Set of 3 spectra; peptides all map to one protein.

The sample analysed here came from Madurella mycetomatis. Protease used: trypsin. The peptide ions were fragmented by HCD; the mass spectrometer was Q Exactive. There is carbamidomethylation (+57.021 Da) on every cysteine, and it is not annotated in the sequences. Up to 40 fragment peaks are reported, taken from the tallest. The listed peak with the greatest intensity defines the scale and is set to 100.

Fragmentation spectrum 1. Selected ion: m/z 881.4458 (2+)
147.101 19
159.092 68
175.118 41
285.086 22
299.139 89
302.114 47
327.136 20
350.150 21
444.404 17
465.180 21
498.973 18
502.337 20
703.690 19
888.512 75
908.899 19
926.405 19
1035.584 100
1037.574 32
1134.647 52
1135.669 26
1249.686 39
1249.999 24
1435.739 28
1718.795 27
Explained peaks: 175.118 [y1 +R], 502.337 [y4 +TLL], 888.512 [y8], 1035.584 [y9 +F], 1134.647 [y10 +V], 1249.686 [y11 +D], 1435.739 [y12 +W], 327.136 [b2 +YY], 299.139 [a2], 302.114 [internal WD], 350.150 [internal YW], 465.180 [internal YWD], 159.092 [imm(W)]
Proposed peptide: YYWDVFGLSETLLR
Confidence: 99%
Next best: nothing close

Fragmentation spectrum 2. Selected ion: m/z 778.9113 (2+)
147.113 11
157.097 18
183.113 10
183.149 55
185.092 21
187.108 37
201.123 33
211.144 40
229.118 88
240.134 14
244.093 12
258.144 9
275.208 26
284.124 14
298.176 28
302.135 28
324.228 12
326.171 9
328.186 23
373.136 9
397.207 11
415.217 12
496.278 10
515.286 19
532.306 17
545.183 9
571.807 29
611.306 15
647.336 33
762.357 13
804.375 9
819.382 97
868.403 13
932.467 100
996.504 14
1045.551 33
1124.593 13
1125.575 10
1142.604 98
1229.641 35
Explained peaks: 147.113 [y1 +K], 275.208 [y2 +K], 532.306 [y4 +QE], 647.336 [y5 +D], 762.357 [y6 +D], 819.382 [y7 +G], 932.467 [y8 +L], 1045.551 [y9 +L], 1142.604 [y10 +P], 571.807 [y10++], 1229.641 [y11 +S], 229.118 [b2 +ID], 328.186 [b3 +V], 415.217 [b4 +S], 515.286 [y4-NH3], 1124.593 [y10-H2O], 1125.575 [y10-NH3], 397.207 [b4-H2O], 201.123 [a2], 157.097 [internal SP-CO], 183.149 [internal PL-CO], 185.092 [internal SP], 187.108 [internal VS], 211.144 [internal PL], 240.134 [internal EK-H2O], 244.093 [internal DQ], 258.144 [internal EK], 284.124 [internal DVS-H2O], 298.176 [internal SPL], 302.135 [internal DVS], 324.228 [internal PLL], 373.136 [internal DQE], 496.278 [internal PLLGD], 611.306 [internal PLLGDD]
Proposed peptide: IDVSPLLGDDQEKK
Confidence: 99%
Next best: nothing close

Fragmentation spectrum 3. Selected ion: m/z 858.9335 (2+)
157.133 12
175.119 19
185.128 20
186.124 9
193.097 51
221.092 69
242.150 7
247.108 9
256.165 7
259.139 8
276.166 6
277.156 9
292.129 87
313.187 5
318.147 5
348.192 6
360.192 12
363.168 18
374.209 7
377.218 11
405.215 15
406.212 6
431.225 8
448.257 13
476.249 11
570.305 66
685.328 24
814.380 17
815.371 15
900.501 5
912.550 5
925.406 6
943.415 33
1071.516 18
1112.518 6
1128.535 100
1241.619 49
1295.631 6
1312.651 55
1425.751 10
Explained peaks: 175.119 [y1 +R], 276.166 [y2 +T], 570.305 [y4 +FF], 685.328 [y5 +D], 814.380 [y6 +E], 943.415 [y7 +E], 1071.516 [y8 +K], 1128.535 [y9 +G], 1241.619 [y10 +L], 1312.651 [y11 +A], 1425.751 [y12 +L], 221.092 [b2 +GY], 292.129 [b3 +A], 405.215 [b4 +L], 476.249 [b5 +A], 259.139 [y2-NH3], 406.212 [y3-NH3], 925.406 [y7-H2O], 1295.631 [y11-NH3], 193.097 [a2], 377.218 [a4], 448.257 [a5], 157.133 [internal AL-CO], 185.128 [internal AL], 186.124 [internal GK], 242.150 [internal ALG], 256.165 [internal ALA], 348.192 [internal YAL]
Proposed peptide: GYALALGKEEDFFTR
Confidence: 99%
Next best: nothing close

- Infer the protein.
  Isopenicillin N synthase (MMYC01_200574, A0A175WGJ3).

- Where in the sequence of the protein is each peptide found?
  IDVSPLLGDDQEKK (12-25), YYWDVFGLSETLLR (145-158), GYALALGKEEDFFTR (159-173).

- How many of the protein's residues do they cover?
  Together they cover 43 out of 339 residues (13%).